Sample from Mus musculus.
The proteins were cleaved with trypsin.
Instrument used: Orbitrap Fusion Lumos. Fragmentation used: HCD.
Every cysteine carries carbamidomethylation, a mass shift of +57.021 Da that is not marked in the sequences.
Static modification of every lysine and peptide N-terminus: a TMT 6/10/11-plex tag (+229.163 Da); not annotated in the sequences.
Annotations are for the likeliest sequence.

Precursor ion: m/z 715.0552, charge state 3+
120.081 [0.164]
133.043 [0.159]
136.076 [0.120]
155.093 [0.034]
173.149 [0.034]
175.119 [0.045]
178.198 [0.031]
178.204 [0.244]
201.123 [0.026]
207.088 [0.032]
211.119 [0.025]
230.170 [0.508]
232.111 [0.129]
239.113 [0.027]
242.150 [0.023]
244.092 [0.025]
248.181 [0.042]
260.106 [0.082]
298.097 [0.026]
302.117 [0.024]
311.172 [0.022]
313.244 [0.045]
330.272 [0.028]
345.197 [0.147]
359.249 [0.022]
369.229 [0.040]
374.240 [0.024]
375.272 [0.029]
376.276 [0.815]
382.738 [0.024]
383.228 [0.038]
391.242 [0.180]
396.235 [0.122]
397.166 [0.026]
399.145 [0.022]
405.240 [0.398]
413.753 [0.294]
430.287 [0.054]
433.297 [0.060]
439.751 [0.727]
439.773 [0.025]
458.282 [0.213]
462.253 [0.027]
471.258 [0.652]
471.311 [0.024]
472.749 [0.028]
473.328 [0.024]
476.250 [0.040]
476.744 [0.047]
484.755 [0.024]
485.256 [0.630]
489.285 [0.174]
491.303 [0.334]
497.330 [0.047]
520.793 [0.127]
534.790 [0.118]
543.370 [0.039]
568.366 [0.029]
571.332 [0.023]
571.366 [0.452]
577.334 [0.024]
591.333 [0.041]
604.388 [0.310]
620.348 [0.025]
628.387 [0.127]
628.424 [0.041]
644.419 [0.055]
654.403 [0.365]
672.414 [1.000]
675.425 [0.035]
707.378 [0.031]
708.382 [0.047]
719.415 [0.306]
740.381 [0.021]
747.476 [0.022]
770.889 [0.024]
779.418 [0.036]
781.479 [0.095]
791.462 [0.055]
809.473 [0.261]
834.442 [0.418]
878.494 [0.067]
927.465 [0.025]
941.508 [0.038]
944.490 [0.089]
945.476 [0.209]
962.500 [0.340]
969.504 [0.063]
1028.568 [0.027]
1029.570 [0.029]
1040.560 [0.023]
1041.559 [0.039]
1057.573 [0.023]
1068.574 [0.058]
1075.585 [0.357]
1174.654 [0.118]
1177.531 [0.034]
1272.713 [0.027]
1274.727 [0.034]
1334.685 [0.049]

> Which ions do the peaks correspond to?
376.276	y1
491.303	y2
604.388	y3
719.415	y4
834.442	y5
962.500	y6
1075.585	y7
1174.654	y8
1334.685	y9
345.197	b1
458.282	b2
571.366	b3
672.414	b4
809.473	b5
405.240	b5(2+)
969.504	b6
485.256	b6(2+)
1068.574	b7
534.790	b7(2+)
591.333	b8(2+)
359.249	y1-17
944.490	y6-18
945.476	y6-17
472.749	y6-18(2+)
1057.573	y7-18
654.403	b4-18
791.462	b5-18
396.235	b5-18(2+)
476.250	b6-18(2+)
430.287	a2
543.370	a3
644.419	a4
781.479	a5
941.508	a6
211.119	int TH-28
232.111	int CV-28
239.113	int TH
242.150	int IQ
244.092	int QD
260.106	int CV
298.097	int HC
397.166	int HCV
399.145	int THC
133.043	imm C(cam)
230.170	whole tag

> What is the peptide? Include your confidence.
DLLTHCVIQDDLDK (0.99)

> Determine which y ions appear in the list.
y1, y2, y3, y4, y5, y6, y7, y8 and y9.

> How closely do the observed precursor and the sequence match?
Theory gives m/z 715.0538; the error is then +1.9 ppm.

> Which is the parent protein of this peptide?
Acyl-coenzyme A thioesterase 11 (Acot11, Q8VHQ9), residues 195 to 208.

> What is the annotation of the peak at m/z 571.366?
m/z 571.366 is labelled b3, which refers to the first 3 residues (DLL), charge 1+.